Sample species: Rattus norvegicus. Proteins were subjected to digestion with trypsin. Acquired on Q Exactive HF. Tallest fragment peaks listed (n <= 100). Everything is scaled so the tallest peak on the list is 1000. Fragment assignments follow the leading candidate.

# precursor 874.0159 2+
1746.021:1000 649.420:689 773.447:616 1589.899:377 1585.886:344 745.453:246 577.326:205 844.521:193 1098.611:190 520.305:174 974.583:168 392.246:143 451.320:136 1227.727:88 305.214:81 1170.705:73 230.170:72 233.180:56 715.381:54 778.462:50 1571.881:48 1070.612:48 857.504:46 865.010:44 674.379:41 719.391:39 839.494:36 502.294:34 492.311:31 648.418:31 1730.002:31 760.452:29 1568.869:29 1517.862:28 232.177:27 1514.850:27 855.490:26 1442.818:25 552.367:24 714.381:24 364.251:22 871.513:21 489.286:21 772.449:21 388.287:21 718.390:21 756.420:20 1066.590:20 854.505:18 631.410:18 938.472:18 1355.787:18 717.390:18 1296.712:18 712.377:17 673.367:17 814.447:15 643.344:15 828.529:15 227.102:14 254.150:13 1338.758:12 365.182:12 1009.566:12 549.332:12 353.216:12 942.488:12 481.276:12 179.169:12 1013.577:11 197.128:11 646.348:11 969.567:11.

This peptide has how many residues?
A total of 11 residues.

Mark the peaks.
451.320 (y1), 552.367 (y2), 649.420 (y3), 778.462 (y4), 974.583 (y6), 1170.705 (y8), 1227.727 (y9), 1355.787 (y10), 392.246 (b1), 520.305 (b2), 577.326 (b3), 674.379 (b4), 773.447 (b5), 969.567 (b7), 1098.611 (b8), 1296.712 (b10), 631.410 (y3-H2O), 760.452 (y4-H2O), 857.504 (y5-H2O), 1338.758 (y10-NH3), 502.294 (b2-H2O), 756.420 (b5-NH3), 854.505 (b6-H2O), 855.490 (b6-NH3), 364.251 (a1), 492.311 (a2), 549.332 (a3), 745.453 (a5), 1070.612 (a8), 865.010 (prec-H2O(2+)), 197.128 (int. PV), 227.102 (int. PE), 254.150 (int. GPV), 353.216 (int. GPVV), 305.214 (cleaved tag)

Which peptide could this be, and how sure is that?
{"(+304.21)-SQGPVVPEPTK(+304.21)": 0.99}

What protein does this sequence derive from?
Microtubule-associated protein 6 (Map6, Q63560), residues 842 to 852.